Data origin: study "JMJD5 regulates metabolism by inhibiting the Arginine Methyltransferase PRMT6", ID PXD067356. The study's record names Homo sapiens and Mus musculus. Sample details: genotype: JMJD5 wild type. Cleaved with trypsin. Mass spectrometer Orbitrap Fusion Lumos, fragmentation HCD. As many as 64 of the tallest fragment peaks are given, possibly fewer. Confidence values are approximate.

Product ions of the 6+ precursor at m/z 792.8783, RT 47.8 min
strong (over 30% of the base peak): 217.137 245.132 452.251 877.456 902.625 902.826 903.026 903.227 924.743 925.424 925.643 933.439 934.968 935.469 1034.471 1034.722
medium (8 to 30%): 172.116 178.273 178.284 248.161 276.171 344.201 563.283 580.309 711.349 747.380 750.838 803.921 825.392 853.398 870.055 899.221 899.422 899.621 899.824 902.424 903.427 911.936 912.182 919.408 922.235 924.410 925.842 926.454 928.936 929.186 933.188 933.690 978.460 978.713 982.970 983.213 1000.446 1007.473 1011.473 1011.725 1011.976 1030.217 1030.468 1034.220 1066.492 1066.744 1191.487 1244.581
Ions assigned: {"217.137": "a(2)", "245.132": "b(2)", "248.161": "y(2)", "344.201": "b(3)", "452.251": "y(4)", "563.283": "y(5)-NH3", "580.309": "y(5)", "711.349": "y(6)", "747.380": "y(13)++", "803.921": "y(14)++", "825.392": "y(7)", "870.055": "b(21)+++", "877.456": "y(15)++", "924.410": "b(22)+++", "924.743": "b(22)+++ iso1", "934.968": "y(16)++", "935.469": "y(16)++ iso1", "1000.446": "b(24)+++"}
Leading candidate: MIVFKPYQASQHDMC[+57.0215]RFHSEDYIDFLQRVSPTNMQGFTK
Estimated confidence: 90%
Molecular formula: C211H315N57O61S4; Share of listed intensity explained: 40%; Backbone bonds with an ion: 13 of 38; Observed mass: 4751.226 Da; Order not fixed by the main ion series: M1-I2, F4-D21, Q27-T32, G36-F37, T38-K39